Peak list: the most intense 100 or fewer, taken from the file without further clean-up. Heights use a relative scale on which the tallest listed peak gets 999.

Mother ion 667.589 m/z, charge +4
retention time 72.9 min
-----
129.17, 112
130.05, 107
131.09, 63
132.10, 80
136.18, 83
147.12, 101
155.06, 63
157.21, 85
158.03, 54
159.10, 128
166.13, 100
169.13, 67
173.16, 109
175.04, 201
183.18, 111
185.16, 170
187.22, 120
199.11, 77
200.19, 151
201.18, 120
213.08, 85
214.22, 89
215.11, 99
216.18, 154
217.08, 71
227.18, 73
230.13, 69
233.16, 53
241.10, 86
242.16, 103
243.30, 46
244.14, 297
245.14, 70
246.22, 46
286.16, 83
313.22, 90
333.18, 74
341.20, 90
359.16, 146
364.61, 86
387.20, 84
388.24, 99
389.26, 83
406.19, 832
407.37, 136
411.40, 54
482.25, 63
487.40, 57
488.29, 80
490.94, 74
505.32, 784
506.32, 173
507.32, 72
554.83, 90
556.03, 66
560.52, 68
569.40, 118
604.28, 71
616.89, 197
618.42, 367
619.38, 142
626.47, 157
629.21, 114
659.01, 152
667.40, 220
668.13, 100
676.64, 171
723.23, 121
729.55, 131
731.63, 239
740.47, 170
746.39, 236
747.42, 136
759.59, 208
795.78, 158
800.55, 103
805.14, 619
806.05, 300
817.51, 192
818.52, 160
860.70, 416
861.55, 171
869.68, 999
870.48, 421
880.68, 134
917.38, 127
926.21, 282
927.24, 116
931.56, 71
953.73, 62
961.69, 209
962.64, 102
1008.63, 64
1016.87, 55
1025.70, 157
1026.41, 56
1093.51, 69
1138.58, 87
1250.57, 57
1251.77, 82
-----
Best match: EGNSLRVDHELTQEEIAQLVGSSR
Estimated probability: 0.99
Modified residues: none; Matched intensity: 49%; Backbone bonds with an ion: 14 of 23; Protein match: CRP-like cAMP-activated global transcriptional regulator (MSMEG_0539, A0QPW2); Location: 165-188; Neutral mass: 2666.327 Da
Explained peaks: 159.10: a2 | 169.13: b2-H2O | 175.04: y1 | 187.22: b2 | 244.14: y2-H2O | 388.24: b4 or y4-H2O | 406.19: y4 | 407.37: y4 iso1 | 488.29: y5-NH3 | 505.32: y5 | 506.32: y5 iso1 | 569.40: b10 2+ | 618.42: y6 | 619.38: y6 iso1 | 659.01: y12 2+ | 676.64: b12 2+ | 740.47: b13 2+ | 746.39: y7 | 747.42: y7 iso1 | 805.14: b14 2+ | 817.51: y8 | 860.70: b15-H2O 2+ | 869.68: b15 2+ | 926.21: b16 2+ | 961.69: b17 2+ | 1008.63: b9 | 1025.70: b18 2+ | 1250.57: b11

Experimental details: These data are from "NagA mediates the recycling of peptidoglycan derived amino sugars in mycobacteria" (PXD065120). Taxonomy: Mycolicibacterium smegmatis. Digestion: trypsin. What were the spectra measured on? Orbitrap Fusion. Low-resolution MS/MS; allow 0.5 m/z on fragment masses.